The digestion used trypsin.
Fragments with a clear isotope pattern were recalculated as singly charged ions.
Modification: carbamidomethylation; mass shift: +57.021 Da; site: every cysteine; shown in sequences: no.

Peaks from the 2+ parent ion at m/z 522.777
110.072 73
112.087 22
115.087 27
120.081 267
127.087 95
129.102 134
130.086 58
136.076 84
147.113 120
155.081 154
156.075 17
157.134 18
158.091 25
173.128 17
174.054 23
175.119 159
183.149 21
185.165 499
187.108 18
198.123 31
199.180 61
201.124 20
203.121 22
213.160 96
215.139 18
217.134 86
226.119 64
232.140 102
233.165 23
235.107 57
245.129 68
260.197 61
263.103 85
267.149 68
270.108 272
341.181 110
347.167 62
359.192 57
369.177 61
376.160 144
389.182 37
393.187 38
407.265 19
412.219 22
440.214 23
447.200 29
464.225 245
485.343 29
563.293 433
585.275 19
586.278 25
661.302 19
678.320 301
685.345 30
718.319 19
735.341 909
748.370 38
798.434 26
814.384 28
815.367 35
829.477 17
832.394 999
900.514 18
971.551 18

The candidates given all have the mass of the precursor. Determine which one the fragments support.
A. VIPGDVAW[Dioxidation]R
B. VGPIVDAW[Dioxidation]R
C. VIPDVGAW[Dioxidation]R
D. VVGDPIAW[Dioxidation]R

A. Matched b and y ions by option: 8 for A, 4 for B, 6 for C and 3 for D.

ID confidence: 90%
Assignments:
y1	175.119
y2	393.187
y3	464.225
y4	563.293
y5	678.320
y6	735.341
y7	832.394
b2	213.160
y1-NH3	158.091
y2-NH3	376.160
y3-NH3	447.200
y6-NH3	718.319
y7-H2O	814.384
y7-NH3	815.367
a2	185.165
PG-CO internal	127.087
PG internal	155.081
PGD internal	270.108
PGDV internal	369.177
VAW[Dioxidation] internal	389.182
PGDVA internal	440.214
imm. R-NH3	112.087